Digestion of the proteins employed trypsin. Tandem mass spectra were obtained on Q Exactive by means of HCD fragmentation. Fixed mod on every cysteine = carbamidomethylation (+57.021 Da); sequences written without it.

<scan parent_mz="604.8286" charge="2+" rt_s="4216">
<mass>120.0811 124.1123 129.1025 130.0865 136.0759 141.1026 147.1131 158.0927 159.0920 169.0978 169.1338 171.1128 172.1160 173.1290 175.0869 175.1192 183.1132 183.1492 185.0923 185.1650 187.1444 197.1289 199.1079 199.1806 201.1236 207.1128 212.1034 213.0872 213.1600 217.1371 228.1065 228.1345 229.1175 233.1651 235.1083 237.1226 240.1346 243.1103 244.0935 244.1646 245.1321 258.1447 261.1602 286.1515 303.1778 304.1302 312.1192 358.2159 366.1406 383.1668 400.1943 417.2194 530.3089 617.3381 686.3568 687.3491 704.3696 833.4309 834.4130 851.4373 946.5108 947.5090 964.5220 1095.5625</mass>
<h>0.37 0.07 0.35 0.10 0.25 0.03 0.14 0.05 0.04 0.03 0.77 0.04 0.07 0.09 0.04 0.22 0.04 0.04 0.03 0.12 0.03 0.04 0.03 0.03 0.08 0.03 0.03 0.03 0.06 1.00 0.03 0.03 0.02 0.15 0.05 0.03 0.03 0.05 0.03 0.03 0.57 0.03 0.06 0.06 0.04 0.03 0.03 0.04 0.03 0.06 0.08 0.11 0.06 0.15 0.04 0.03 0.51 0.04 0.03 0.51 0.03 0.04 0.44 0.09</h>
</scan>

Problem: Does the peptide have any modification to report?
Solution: Negative.

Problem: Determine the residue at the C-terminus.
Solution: Arginine, i.e. R.

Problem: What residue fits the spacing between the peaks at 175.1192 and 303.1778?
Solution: The spacing comes out at 128.0586. That corresponds to glutamine (Q), residue mass 128.0586.

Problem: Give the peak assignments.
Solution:
- 175.12: y1 +R
- 303.18: y2 +Q
- 417.22: y3 +N
- 530.31: y4 +L
- 617.34: y5 +S
- 704.37: y6 +S
- 851.44: y7 +F
- 964.52: y8 +L
- 1095.56: y9 +M
- 245.13: b2 +IM
- 358.22: b3 +L
- 158.09: y1-17
- 286.15: y2-17
- 400.19: y3-17
- 686.36: y6-18
- 687.35: y6-17
- 833.43: y7-18
- 834.41: y7-17
- 946.51: y8-18
- 217.14: a2
- 173.13: int SL-28
- 183.11: int SL-18
- 201.12: int SL
- 207.11: int FS-28
- 228.13: int LN
- 233.17: int LF-28
- 235.11: int FS
- 243.11: int NQ
- 261.16: int LF
- 120.08: Imm-F

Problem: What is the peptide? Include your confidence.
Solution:
* IMLFSSLNQR (0.99)

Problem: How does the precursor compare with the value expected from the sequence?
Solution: m/z calculated: 604.8264. Resulting error: +3.6 ppm.